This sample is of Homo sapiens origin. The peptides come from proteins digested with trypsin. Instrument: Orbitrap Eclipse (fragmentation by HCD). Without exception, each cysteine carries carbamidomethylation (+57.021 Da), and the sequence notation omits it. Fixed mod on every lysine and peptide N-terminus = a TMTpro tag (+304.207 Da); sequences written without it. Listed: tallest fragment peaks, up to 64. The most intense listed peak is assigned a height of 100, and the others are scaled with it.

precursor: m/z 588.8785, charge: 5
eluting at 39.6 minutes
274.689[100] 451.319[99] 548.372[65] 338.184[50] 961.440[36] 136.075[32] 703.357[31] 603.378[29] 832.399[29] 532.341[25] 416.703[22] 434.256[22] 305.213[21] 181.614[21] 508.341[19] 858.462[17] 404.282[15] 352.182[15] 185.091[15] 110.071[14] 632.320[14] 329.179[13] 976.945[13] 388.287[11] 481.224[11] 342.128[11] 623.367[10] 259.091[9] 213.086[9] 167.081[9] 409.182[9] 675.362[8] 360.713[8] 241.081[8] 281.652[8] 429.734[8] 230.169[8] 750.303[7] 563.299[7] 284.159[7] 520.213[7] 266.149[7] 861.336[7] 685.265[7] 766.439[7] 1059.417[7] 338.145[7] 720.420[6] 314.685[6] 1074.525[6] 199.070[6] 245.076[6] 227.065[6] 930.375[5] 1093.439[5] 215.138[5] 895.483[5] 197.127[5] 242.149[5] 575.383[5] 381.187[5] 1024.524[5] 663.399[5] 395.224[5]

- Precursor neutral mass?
  2939.356 Da, where the mass equals 5 times (m/z − 1.00728).

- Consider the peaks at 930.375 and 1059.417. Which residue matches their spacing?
  Gap of 129.042 observed, consistent with residue mass 129.043 for glutamate (E).

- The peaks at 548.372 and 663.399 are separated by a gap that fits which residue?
  Gap of 115.027 observed, consistent with residue mass 115.027 for aspartate (D).

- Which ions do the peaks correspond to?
  y(2)^2+ 274.69
y(1) 451.32
y(2) 548.37
b(6)-98 961.44
b(4)-98 703.36
b(5)-98 832.40
b(1) 434.26
tag ion 305.21
int PD-28 185.09
H immonium 110.07
b(3)-98 632.32
int PDE 342.13
int EE 259.09
int PD 213.09
int AAEH 409.18
int EE-18 241.08
b(2) 563.30
int PDEVED 685.27
b(6) 1059.42
int AEH 338.15
b(7)-98 1074.53
int DE 245.08
int DE-18 227.07
b(5) 930.38
int LQ 242.15
y(3) 663.40

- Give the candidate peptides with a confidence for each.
  EES[Phospho]AEELQAAEHPDEVEDPK
Estimated probability: 99%
Alternative assignments: none in contention